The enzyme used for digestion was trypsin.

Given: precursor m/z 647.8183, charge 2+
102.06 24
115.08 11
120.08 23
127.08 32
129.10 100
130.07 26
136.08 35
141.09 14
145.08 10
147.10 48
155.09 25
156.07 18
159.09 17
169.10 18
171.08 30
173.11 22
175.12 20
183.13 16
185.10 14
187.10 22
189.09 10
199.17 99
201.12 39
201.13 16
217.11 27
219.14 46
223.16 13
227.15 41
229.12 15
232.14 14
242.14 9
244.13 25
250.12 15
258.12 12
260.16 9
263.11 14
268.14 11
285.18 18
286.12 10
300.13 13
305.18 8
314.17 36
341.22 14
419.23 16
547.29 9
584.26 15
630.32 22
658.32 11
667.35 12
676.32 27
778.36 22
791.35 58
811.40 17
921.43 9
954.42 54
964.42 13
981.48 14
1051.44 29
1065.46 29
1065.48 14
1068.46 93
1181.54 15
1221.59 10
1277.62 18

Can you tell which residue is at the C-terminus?
K, that is, lysine.

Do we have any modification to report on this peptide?
Nope.

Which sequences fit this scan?
LLNYDEQNASK - firm

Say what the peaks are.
[(102.06, "imm(E)"), (136.08, "imm(Y)"), (305.18, "y3"), (341.22, "b3"), (419.23, "y4"), (547.29, "y5"), (658.32, "y6-18"), (676.32, "y6"), (791.35, "y7"), (954.42, "y8"), (1051.44, "y9-17"), (1068.46, "y9"), (1181.54, "y10")]

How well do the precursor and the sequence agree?
The calculated m/z equals 647.8173; accordingly, the error equals +1.5 ppm.

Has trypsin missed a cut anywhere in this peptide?
None present.

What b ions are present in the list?
b3.